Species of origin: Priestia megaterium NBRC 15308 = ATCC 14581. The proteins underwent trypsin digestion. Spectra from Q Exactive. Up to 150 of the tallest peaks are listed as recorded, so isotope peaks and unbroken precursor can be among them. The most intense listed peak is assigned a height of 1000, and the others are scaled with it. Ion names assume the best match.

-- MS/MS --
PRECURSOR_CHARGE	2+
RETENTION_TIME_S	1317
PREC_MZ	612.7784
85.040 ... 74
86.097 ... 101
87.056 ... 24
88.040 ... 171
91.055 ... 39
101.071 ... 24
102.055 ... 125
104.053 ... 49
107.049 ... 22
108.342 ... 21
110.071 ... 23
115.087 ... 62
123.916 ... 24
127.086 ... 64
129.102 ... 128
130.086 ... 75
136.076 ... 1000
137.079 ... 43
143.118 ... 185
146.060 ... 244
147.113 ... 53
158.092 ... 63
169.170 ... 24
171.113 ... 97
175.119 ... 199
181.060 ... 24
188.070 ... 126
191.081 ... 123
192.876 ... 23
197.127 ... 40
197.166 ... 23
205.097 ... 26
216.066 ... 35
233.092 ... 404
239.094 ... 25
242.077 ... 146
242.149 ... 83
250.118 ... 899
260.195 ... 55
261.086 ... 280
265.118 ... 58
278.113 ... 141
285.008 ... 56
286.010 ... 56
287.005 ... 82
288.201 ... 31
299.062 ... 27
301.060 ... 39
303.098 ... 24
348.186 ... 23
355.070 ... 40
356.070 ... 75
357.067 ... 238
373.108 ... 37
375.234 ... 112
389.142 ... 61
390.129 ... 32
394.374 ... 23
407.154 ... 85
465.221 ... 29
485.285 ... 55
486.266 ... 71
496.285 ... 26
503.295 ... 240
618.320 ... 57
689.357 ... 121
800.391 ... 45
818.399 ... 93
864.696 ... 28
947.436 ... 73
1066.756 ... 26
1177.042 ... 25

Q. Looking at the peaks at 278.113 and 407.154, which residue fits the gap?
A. The spacing comes out at 129.041. That corresponds to glutamate (E), residue mass 129.043.

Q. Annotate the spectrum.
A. 86.097 (Imm-L/I); 87.056 (a1); 88.040 (Imm-D); 101.071 (Imm-Q); 102.055 (Imm-E); 136.076 (Imm-Y); 137.079 (Imm-Y isotope); 158.092 (y1-NH3); 175.119 (y1); 250.118 (a2); 261.086 (b2-NH3); 278.113 (b2); 288.201 (y2); 375.234 (y3); 389.142 (b3-H2O); 390.129 (b3-NH3); 407.154 (b3); 465.221 (y8-H2O++); 485.285 (y4-H2O); 486.266 (y4-NH3); 503.295 (y4); 618.320 (y5); 689.357 (y6); 800.391 (y7-H2O); 818.399 (y7); 947.436 (y8)

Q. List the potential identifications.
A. NYEEADQSIR [almost certain]

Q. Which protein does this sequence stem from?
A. Beta-eliminating lyase family protein (BG04_1795, A0A0B6ANV7), residues 340 to 349.